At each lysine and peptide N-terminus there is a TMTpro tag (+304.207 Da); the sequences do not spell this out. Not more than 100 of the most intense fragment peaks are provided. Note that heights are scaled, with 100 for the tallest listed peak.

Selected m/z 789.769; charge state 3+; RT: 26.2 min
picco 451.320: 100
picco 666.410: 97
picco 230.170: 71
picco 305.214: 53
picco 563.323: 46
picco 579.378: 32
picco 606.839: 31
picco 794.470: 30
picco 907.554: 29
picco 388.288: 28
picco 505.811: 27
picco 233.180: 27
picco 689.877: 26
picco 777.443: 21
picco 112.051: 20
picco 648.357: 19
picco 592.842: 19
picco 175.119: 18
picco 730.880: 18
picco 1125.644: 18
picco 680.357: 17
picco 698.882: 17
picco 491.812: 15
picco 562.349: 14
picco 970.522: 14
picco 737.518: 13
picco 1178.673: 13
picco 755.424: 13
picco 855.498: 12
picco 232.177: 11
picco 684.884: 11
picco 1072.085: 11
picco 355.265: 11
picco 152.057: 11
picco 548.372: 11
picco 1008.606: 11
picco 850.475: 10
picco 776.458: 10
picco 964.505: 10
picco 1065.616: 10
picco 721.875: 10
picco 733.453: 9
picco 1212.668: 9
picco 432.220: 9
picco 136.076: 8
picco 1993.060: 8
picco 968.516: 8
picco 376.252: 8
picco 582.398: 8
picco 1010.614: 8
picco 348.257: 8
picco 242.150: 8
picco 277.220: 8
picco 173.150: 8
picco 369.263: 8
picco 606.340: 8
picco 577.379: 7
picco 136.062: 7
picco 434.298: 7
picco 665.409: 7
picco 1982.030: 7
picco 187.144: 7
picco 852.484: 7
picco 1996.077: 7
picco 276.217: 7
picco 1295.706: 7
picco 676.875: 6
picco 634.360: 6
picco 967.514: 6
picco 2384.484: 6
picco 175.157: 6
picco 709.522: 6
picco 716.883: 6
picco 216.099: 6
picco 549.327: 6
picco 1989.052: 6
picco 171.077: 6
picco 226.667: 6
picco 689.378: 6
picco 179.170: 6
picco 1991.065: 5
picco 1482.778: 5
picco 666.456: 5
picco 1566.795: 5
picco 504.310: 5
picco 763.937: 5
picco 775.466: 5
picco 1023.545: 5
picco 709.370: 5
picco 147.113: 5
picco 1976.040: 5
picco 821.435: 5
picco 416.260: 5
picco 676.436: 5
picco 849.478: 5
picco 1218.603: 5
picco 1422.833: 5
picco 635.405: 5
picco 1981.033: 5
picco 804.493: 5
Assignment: KGTDDSM[Oxidation]TLQSQK
Assignment confidence: 99%
Other contenders: none close
Explained intensity: 48%; Cleavages seen: 10 of 12; Source protein: Histone deacetylase complex subunit SAP18 (SAP18, O00422); Position in protein: 114-126; Measured neutral mass: 2366.285 Da; Residues the ladder does not order: G2-D4
Fragment assignments: y1 = 451.320; y2 = 579.378; y3 = 666.410; y4 = 794.470; y5 = 907.554; y6 = 1008.606; b1 = 737.518; b1 2+ = 369.263; b4 = 1010.614; b4 2+ = 505.811; b5 = 1125.644; b5 2+ = 563.323; b6 = 1212.668; b6 2+ = 606.839; b7 2+ = 680.357; b8 2+ = 730.880; y1-NH3 = 434.298; y2-NH3 = 562.349; y4-H2O = 776.458; y4-NH3 = 777.443; y8-CH4SO = 1178.673; y12-CH4SO = 1566.795; b7-CH4SO = 1295.706; b8-H2O 2+ = 721.875; a1 = 709.522; QS internal = 216.099; LQ internal = 242.150; tag ion = 305.214

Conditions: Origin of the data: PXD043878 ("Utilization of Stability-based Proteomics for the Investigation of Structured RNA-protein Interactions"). The analysed material came from Homo sapiens. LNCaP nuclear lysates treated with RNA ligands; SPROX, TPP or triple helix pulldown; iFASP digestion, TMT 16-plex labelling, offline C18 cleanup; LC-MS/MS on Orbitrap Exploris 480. Recorded for this sample: strain: LNCaP; material: nuclear lysate. The protease used was trypsin. Note that the data were acquired on Orbitrap Exploris 480 with HCD fragmentation.